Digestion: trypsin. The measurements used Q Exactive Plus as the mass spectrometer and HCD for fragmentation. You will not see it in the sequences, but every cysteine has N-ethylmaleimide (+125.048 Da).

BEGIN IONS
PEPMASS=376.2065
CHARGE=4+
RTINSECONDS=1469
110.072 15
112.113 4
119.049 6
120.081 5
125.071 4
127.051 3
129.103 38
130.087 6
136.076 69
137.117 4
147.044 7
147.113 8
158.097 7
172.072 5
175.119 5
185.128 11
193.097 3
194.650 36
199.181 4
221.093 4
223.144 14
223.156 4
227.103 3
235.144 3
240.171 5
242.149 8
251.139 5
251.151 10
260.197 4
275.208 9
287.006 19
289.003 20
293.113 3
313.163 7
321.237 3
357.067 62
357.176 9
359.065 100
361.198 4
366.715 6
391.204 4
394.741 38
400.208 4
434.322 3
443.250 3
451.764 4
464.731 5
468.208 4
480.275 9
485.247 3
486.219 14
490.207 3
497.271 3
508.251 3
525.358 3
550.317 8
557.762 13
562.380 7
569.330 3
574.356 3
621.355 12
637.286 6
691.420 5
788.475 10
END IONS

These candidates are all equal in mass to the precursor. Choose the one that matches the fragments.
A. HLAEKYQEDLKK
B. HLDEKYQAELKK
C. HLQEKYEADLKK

C = HLQEKYEADLKK. b and y ions matched in the spectrum: 5 for A, 5 for B and 9 for C.

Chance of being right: 99%
What each peak is: immonium H (110.072) | y1-H2O (129.103) | y1-NH3 (130.087) | immonium Y (136.076) | y1 (147.113) | y3(2+) (194.650) | a2 (223.156) | b2 (251.151) | y2 (275.208) | b3-H2O (361.198) | b6-H2O(2+) (391.204) | b6(2+) (400.208) | b7(2+) (464.731) | b4 (508.251) | b9(2+) (557.762) | y5 (574.356)